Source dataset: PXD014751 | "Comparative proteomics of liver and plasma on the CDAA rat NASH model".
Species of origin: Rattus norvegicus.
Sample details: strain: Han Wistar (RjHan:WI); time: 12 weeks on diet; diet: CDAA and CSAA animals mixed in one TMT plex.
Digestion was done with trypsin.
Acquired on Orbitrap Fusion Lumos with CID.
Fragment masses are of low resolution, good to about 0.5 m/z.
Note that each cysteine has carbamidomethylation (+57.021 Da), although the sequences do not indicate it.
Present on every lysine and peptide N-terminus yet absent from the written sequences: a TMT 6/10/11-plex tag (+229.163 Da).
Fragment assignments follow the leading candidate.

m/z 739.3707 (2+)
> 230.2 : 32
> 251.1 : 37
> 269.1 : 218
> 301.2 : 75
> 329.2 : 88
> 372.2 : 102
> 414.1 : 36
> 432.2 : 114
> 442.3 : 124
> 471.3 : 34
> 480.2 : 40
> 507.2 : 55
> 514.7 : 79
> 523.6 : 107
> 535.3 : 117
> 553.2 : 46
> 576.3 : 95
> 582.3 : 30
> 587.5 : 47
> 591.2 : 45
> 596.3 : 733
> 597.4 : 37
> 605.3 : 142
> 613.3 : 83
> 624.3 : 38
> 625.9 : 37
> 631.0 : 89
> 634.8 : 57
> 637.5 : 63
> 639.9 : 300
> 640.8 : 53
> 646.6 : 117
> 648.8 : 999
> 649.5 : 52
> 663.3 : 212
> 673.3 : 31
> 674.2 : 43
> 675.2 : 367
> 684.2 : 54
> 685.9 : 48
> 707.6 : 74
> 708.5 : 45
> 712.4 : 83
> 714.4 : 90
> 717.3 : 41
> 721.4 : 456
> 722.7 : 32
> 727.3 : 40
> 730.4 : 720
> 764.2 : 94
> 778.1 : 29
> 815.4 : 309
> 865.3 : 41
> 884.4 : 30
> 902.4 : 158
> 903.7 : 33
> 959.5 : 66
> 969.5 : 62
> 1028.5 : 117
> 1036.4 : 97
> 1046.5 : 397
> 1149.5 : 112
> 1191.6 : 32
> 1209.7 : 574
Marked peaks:
y2+ 269.1
y3+ 432.2
y5+ 576.3
y6+ 663.3
y7+ 764.2
y8+ 865.3
y10+ 1036.4
y11+ 1149.5
b1+ 329.2
b2+ 442.3
b4+ 613.3
b5+ 714.4
b6+ 815.4
b7+ 902.4
b8+ 959.5
b9+ 1046.5
b10+ 1209.7
y2-H2O+ 251.1
y3-H2O+ 414.1
b4-NH3+ 596.3
b7-H2O+ 884.4
b9-H2O+ 1028.5
b10-H2O+ 1191.6
a1+ 301.2
a3+ 471.3
prec-H2O++ 730.4
b4-NH3+ 13C 597.4
Proposed sequence: VIGNTTSGSYSY 99%
Modified residues: only the fixed ones
Elemental formula: C62[13C]4H101N14[15N]O23
Calculated mass: 1476.7299 Da
Share of listed intensity explained: 54%
Protein match: Dimethylglycine dehydrogenase, mitochondrial (Dmgdh, Q63342)
Protein's organism: Rattus norvegicus
Neutral mass: 1476.727 Da
Stretches of unproven order: G3-N4, S11-Y12